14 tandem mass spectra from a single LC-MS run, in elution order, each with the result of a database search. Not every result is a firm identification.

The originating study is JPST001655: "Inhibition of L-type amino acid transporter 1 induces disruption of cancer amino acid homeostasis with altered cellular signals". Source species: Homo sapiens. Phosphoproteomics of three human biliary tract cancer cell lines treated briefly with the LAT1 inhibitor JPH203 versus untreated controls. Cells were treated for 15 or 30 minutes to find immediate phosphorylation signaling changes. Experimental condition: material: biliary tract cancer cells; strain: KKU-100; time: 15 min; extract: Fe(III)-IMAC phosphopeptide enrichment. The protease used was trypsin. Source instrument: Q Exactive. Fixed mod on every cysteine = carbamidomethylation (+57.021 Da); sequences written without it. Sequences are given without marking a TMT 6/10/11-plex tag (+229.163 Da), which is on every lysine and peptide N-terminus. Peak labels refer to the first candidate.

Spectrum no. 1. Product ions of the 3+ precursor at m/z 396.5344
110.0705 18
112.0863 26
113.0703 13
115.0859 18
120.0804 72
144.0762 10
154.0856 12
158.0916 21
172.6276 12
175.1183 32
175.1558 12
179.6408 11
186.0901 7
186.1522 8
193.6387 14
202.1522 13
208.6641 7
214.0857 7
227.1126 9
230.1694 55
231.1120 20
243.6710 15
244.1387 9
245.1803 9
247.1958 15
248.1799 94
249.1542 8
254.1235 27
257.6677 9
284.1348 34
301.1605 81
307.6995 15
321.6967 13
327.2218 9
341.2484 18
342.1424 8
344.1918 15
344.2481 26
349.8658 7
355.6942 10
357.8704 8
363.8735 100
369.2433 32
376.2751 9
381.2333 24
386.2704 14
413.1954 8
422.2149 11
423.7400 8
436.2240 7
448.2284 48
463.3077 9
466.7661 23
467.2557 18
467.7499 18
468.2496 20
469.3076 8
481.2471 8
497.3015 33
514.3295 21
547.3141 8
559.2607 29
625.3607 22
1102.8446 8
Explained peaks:
- y1 +R, 175.1183
- b1 +R, 386.2704
- b1^2, 193.6387
- b2 +Q, 514.3295
- b2^2, 257.6677
- b3^2 +Q, 321.6967
- b5^2 +FG, 423.7400
- y1-17, 158.0916
- y2-98, 244.1387
- y3-98, 301.1605
- y4-98, 448.2284
- b2-17, 497.3015
- b2-17^2, 249.1542
- b3-17, 625.3607
- p-98^3, 363.8735
- Imm-R-17, 112.0863
- Imm-F, 120.0804
- tag ion, 230.1694
Rank 1: RQQFGS[Phospho]R
Estimated confidence: strong

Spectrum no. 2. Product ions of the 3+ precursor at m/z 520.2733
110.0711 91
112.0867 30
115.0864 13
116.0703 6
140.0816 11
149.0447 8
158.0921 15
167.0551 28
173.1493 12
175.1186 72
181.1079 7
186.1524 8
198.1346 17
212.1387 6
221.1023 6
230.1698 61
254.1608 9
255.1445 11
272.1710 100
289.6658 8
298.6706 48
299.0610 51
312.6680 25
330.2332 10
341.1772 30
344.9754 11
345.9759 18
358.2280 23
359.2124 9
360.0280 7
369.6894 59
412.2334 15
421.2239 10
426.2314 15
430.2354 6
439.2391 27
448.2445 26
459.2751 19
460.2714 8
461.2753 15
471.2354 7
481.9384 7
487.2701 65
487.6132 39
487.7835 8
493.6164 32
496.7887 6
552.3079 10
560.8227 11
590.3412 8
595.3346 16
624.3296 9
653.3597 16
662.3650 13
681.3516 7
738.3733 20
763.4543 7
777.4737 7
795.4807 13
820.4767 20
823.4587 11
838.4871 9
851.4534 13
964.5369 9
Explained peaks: nothing assigned
Rank 1: no reliable match

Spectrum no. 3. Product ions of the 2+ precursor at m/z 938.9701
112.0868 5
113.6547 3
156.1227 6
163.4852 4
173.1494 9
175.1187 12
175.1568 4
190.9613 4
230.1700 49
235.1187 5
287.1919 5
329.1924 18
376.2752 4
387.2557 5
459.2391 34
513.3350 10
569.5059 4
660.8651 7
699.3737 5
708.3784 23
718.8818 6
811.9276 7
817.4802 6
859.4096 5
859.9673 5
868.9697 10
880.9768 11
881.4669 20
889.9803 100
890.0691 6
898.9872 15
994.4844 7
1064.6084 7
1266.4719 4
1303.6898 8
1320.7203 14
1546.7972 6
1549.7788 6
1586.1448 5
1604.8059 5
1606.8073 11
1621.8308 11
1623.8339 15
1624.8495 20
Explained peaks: nothing assigned
Rank 1: none found

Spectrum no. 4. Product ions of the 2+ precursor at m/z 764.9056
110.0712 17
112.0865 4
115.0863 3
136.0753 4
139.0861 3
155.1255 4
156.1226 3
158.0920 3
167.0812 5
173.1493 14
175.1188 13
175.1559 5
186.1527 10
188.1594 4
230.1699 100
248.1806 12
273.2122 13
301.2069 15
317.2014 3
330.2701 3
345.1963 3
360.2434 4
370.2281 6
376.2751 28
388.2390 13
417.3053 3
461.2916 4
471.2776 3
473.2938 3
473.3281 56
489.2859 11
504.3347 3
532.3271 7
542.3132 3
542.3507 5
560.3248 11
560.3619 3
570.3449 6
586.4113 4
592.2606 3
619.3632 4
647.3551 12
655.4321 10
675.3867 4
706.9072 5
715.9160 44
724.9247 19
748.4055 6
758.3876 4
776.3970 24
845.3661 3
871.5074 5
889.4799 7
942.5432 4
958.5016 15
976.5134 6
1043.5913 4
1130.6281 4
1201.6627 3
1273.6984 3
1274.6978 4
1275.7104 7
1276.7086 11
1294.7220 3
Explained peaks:
- y1 +K, 376.2751
- y2 +P, 473.3281
- b3 +GVS, 473.2938
- b4 +S, 560.3248
- b5 +S, 647.3551
- b4-18, 542.3132
- a4, 532.3271
- a5, 619.3632
- tag ion, 230.1699
Rank 1: GVSSSFDM[Oxidation]PK
Estimated confidence: weak

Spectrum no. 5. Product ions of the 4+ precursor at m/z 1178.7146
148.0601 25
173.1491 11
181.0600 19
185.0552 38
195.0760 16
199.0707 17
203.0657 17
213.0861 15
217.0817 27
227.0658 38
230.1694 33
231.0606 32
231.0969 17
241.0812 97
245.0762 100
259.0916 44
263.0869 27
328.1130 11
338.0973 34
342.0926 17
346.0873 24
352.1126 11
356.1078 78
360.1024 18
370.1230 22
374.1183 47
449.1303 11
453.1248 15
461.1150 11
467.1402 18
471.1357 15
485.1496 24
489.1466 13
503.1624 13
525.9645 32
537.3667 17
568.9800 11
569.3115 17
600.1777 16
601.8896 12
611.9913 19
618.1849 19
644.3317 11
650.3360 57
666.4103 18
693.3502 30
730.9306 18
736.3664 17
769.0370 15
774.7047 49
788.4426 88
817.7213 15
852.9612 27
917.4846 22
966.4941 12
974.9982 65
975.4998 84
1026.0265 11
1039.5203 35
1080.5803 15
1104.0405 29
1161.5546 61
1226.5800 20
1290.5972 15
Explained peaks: nothing assigned
Rank 1: unknown

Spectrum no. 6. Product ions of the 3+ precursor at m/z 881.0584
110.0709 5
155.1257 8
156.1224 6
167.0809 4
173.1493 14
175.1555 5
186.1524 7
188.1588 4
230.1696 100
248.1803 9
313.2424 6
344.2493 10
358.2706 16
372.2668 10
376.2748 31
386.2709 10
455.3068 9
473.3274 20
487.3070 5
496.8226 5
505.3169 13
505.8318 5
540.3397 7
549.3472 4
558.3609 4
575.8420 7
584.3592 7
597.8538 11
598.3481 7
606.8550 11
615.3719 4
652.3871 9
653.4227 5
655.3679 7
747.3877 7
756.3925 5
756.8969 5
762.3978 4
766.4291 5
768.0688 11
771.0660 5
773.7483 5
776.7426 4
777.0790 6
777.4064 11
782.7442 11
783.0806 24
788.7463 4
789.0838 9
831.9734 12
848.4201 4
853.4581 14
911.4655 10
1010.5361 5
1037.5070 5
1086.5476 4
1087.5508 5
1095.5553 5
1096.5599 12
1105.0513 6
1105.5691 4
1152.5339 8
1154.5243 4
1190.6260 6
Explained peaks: nothing assigned
Rank 1: unassigned

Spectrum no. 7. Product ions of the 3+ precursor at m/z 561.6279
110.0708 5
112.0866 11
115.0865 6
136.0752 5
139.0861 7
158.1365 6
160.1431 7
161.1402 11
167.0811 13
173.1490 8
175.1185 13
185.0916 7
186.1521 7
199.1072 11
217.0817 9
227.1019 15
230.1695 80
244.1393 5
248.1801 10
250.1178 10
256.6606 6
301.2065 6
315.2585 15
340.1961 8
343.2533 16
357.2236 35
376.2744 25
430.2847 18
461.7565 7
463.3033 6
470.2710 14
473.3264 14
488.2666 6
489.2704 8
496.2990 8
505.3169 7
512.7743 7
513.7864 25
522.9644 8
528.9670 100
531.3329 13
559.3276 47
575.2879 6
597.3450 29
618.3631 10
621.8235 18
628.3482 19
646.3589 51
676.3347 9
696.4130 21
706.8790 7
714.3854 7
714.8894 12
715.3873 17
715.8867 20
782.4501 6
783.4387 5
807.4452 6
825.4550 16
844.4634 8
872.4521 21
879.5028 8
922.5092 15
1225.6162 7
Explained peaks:
- y1 +R, 175.1185
- b1 +I, 343.2533
- b2 +S, 430.2847
- b3 +E, 559.3276
- b4 +S, 646.3589
- b6 +PE, 872.4521
- y2-98, 244.1393
- y3-98, 357.2236
- y8-98^2, 470.2710
- y9-98^2, 513.7864
- y11-98^2, 621.8235
- b4-18, 628.3482
- a1, 315.2585
- a3, 531.3329
- a4, 618.3631
- a6, 844.4634
- p-98^3, 528.9670
- internal SP-18, 167.0811
- internal SP, 185.0916
- internal PE-28, 199.1072
- internal SE, 217.0817
- internal PE, 227.1019
- Imm-R-17, 112.0866
- tag ion, 230.1695
Rank 1: ISESPEVTRLS[Phospho]R
Estimated confidence: weak
Lower-ranked matches: ISESPEVT[Phospho]RLSR - weak

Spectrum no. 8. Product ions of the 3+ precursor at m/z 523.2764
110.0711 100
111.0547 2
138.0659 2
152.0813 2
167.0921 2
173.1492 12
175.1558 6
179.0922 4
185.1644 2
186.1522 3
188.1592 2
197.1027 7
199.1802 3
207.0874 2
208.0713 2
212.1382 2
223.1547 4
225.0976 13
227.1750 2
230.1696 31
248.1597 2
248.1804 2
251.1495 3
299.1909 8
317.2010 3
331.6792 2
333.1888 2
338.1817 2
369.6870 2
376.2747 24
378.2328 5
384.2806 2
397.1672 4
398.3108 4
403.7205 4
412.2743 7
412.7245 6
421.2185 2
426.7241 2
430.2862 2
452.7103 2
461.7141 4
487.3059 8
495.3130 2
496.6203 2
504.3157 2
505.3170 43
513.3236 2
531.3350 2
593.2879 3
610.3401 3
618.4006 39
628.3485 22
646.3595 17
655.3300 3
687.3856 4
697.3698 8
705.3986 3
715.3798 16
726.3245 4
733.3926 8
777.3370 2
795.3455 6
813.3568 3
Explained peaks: nothing assigned
Rank 1: no peptide assigned

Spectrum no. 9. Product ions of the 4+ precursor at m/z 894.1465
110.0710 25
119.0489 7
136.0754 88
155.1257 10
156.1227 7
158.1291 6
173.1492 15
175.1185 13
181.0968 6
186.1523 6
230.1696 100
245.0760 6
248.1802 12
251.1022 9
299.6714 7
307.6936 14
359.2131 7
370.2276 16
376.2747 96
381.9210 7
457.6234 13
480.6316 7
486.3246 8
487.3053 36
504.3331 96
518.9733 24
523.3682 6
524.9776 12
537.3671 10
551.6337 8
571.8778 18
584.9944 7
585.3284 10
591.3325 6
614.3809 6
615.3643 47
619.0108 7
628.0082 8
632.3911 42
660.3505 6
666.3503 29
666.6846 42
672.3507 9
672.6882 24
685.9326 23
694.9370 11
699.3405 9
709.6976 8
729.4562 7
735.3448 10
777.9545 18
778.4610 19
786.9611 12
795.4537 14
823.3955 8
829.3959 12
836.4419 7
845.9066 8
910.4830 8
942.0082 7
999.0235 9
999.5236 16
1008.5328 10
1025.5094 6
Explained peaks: nothing assigned
Rank 1: unassigned

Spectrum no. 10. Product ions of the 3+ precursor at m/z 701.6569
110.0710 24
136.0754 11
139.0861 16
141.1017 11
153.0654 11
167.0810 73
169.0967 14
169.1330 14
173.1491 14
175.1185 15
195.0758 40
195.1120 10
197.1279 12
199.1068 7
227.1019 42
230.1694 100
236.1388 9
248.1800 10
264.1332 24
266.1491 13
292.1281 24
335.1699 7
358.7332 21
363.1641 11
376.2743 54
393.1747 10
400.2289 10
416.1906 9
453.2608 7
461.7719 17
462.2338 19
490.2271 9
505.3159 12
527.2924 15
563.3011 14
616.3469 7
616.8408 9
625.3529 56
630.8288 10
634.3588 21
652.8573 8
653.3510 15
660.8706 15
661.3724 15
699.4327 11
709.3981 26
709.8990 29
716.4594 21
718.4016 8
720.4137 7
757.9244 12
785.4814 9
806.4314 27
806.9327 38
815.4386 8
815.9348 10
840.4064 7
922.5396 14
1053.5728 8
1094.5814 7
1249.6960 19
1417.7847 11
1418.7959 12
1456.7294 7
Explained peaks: nothing assigned
Rank 1: no reliable match

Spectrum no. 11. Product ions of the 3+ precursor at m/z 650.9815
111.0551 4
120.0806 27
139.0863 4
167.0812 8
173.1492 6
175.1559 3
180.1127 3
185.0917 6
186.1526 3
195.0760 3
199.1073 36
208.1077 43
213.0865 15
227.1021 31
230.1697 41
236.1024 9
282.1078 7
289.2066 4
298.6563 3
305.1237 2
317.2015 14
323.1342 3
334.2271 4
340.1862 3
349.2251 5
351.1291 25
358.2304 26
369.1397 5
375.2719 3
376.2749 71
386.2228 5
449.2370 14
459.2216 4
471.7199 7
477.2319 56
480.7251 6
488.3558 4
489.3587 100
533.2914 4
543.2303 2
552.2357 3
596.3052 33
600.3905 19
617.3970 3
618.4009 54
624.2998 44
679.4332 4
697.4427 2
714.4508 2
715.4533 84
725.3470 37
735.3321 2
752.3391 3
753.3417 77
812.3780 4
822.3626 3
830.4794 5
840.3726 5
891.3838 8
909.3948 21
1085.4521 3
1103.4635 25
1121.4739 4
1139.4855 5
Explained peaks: nothing assigned
Rank 1: none found

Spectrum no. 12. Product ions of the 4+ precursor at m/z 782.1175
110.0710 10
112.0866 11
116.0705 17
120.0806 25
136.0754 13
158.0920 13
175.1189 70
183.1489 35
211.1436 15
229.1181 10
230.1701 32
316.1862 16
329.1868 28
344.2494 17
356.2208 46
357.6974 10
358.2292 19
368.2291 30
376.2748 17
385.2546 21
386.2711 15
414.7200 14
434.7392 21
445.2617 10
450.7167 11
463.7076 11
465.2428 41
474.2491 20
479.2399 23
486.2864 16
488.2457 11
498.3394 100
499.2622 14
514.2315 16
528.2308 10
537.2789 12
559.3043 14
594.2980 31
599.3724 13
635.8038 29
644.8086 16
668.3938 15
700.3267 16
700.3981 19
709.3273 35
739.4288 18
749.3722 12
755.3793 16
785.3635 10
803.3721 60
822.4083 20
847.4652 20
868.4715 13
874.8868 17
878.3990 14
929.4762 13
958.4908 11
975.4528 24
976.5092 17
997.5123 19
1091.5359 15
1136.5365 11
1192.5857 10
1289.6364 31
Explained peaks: nothing assigned
Rank 1: unidentified

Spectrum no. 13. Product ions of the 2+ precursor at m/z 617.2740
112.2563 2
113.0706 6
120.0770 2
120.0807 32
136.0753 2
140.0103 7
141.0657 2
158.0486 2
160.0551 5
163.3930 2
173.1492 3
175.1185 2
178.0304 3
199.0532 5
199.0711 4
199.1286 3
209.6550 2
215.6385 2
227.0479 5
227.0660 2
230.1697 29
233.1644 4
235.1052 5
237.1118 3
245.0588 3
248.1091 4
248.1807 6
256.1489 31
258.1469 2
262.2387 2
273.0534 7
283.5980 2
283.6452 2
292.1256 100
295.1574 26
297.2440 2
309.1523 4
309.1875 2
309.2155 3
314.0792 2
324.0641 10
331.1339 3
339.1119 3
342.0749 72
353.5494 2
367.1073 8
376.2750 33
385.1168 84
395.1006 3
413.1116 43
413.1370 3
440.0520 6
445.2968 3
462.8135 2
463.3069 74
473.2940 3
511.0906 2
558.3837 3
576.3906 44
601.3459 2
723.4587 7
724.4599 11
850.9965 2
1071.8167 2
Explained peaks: nothing assigned
Rank 1: unidentified

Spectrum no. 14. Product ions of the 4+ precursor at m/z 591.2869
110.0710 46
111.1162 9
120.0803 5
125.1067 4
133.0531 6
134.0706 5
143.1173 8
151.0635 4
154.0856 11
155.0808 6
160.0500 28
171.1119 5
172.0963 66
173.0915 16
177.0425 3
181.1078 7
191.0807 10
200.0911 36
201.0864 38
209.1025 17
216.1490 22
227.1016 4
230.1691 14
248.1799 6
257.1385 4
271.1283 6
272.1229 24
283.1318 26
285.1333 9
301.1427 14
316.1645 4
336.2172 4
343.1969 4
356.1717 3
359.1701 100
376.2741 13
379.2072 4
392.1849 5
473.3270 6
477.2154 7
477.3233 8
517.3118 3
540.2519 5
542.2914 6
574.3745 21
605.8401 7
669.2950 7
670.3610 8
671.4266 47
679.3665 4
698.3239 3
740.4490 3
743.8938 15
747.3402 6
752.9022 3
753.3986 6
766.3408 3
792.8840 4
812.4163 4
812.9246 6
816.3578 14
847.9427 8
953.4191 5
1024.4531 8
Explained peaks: nothing assigned
Rank 1: unidentified